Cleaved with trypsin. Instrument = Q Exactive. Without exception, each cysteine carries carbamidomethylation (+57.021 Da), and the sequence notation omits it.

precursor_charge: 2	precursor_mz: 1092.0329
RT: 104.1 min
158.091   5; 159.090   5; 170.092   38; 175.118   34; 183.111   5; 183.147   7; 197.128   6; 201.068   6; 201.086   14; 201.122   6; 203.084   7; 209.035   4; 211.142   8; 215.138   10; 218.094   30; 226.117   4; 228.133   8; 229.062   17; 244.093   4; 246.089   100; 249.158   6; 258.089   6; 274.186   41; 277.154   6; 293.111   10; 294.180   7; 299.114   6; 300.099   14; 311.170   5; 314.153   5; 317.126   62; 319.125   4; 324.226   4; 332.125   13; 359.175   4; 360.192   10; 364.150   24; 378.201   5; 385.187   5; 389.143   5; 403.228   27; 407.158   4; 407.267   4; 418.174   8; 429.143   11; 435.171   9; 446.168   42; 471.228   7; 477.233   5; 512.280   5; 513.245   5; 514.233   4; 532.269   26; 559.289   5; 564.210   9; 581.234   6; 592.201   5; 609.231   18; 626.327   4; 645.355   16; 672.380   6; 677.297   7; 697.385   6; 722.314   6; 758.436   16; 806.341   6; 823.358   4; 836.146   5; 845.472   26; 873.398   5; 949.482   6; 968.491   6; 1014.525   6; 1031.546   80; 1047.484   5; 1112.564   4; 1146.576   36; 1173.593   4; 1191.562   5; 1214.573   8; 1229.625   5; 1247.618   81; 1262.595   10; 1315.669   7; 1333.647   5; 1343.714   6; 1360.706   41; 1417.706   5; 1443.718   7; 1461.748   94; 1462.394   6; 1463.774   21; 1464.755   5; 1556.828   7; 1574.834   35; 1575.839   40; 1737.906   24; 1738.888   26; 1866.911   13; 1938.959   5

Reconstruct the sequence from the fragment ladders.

A precursor at m/z 1092.0329 with charge 2+ means a neutral mass of 2182.051 Da.

y series, reading in from the C-terminus, initial value water plus a proton (19.018):
y1 175.118: +156.100 = R
y2 274.186: +99.068 = V
y3 403.228: +129.042 = E
y4 532.269: +129.041 = E
y5 645.355: +113.086 = L/I
y6 758.436: +113.081 = L/I
y7 845.472: +87.036 = S
y8 1031.546: +186.074 = W
y9 1146.576: +115.030 = D
y10 1247.618: +101.042 = T
y11 1360.706: +113.088 = L/I
y12 1461.748: +101.042 = T
y13 1574.834: +113.086 = L/I
y14 1737.906: +163.072 = Y
Final y -> MH+: 445.15 = a gap, left open

Stepping through the b ions from the N-terminus, beginning from a proton (1.007):
b2 246.089: +245.082 = a gap (could be M + N, in either order)
b3 317.126: +71.037 = A
b4 446.168: +129.042 = E
b5 609.231: +163.063 = Y
b6 722.314: +113.083 = L/I
b7 823.358: +101.044 = T

Putting the steps together: [245.082]AEYLTLTDWSLLEEVR. This is not a full sequence. Any L could be I.

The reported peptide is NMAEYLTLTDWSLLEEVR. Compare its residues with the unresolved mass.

245.082 = NM (calculated 245.083)
The whole peptide comes to 2182.062 Da, against 2182.051 measured.

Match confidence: secure, 99%
Fragment ions:
158.09  y1-NH3
159.09  imm W
175.12  y1
183.11  internal SL-H2O
197.13  internal LT-H2O
201.09  internal AE
201.12  internal SL
203.08  internal MA
215.14  internal LT
218.09  a2
229.06  b2-NH3
246.09  b2
249.16  internal YL-CO
274.19  y2
277.15  internal YL
293.11  internal EY
299.11  b3-H2O
300.10  b3-NH3
317.13  b3
332.13  internal MAE
360.19  internal YLT-H2O
364.15  internal AEY
378.20  internal YLT
389.14  internal DWS
403.23  y3
418.17  a4
429.14  b4-NH3
446.17  b4
477.23  internal AEYL
532.27  y4
581.23  a5
592.20  b5-NH3
609.23  b5
645.36  y5
722.31  b6
758.44  y6
806.34  b7-NH3
823.36  b7
845.47  y7
1014.53  y8-NH3
1031.55  y8
1146.58  y9
1247.62  y10
1360.71  y11
1461.75  y12
1556.83  y13-H2O
1574.83  y13
1575.84  y13 13C
1737.91  y14